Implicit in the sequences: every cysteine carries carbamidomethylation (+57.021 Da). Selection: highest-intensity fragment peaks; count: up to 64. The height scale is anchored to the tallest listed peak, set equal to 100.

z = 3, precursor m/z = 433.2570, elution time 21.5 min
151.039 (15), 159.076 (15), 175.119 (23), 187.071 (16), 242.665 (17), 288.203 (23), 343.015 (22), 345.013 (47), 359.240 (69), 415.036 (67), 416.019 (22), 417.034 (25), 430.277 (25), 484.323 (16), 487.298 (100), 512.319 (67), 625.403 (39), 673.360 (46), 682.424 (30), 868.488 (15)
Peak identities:
ion	m/z
y(5)	487.298
y(3)	359.240
b(4)	512.319
y(7)	673.360
b(5)	625.403
b(6)	682.424
y(4)	430.277
y(1)	175.119
y(2)	288.203
a(4)	484.323
int GE	187.071
int GE-CO	159.076
b(8)	868.488
Call: LREILGEGAALR, high
Precursor error: -1.7 ppm; Matched intensity: 69%; Cleavages seen: 8 of 11; Neutral mass: 1296.749 Da

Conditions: Digestion protease: trypsin. Measured on Orbitrap Astral.